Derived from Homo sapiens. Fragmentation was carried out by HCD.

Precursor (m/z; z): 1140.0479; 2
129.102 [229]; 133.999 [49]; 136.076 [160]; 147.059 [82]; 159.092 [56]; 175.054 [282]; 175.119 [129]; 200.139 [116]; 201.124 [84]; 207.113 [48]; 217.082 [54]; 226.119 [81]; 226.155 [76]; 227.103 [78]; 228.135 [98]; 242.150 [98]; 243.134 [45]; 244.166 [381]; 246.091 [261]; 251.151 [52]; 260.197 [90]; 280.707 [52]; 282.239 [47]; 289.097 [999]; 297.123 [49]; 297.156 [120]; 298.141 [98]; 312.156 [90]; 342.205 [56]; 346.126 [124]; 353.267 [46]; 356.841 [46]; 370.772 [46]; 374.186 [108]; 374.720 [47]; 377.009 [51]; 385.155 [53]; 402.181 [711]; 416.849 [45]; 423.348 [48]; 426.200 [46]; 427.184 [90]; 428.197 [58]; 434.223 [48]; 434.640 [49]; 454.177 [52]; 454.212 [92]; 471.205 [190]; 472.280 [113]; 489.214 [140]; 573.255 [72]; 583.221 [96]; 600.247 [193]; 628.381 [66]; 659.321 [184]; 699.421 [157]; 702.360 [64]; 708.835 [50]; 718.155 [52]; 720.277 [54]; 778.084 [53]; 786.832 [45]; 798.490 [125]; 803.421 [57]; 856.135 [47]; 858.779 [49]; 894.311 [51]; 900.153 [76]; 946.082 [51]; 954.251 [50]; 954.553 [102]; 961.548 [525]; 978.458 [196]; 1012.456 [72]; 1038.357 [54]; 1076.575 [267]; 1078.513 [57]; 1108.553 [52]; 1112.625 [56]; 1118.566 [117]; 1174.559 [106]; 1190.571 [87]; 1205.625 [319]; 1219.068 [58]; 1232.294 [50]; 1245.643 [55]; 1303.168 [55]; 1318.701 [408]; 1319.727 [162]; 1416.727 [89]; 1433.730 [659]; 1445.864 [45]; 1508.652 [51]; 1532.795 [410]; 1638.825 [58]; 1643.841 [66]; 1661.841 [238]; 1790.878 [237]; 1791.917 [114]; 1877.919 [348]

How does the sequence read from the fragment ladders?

Given a precursor m/z of 1140.0479 and a charge of 2+, the neutral mass equals 2278.081 Da.

We read the y series from the C-terminus, starting from water plus a proton (19.018):
y2 260.197: +241.179 = possibly K + L/I (order not shown)
y4 472.280: +212.083 = possibly D + P (order not shown)
y5 628.381: +156.101 = R
y6 699.421: +71.040 = A
y7 798.490: +99.069 = V
y8 961.548: +163.058 = Y
y9 1076.575: +115.027 = D
y10 1205.625: +129.050 = E
y11 1318.701: +113.076 = L/I
y12 1433.730: +115.029 = D
y13 1532.795: +99.065 = V
y14 1661.841: +129.046 = E
y15 1790.878: +129.037 = E
y16 1877.919: +87.041 = S
Intact peptide (MH+) less the final y ion: 401.17 = a gap, not read here

The b-ion series, read from the N-terminus, with a start of 1.007 (one proton):
b 175.054: +174.047 = maybe S + S
b 289.097: +114.043 = N
b 402.181: +113.084 = L/I
b 489.214: +87.033 = S

So far the sequence reads <174.047>NLSEEVDLEDYVAR<212.083><241.179>, with masses in place of the unread parts. L = Leu or Ile.

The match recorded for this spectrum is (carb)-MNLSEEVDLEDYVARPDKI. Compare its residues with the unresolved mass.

174.047 = (carb)-M (calculated 174.046)
212.083 = PD (calculated 212.080)
241.179 = KI (calculated 241.179)
Its calculated mass is 2278.079 Da, and the precursor gives 2278.081.

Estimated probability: 99%
Assignments: {"136.076": "imm. Y", "147.059": "a1", "175.054": "b1", "200.139": "int. NL-CO", "201.124": "int. LS", "217.082": "int. SE", "228.135": "int. NL", "243.134": "int. LE", "260.197": "y2", "289.097": "b2", "346.126": "int. SEE", "374.186": "a3", "385.155": "b3-NH3", "402.181": "b3", "471.205": "b4-H2O", "472.280": "y4", "489.214": "b4", "600.247": "b5-H2O", "628.381": "y5", "699.421": "y6", "798.490": "y7", "961.548": "y8", "1076.575": "y9", "1205.625": "y10", "1318.701": "y11", "1433.730": "y12", "1532.795": "y13", "1643.841": "y14-H2O", "1661.841": "y14", "1790.878": "y15", "1877.919": "y16"}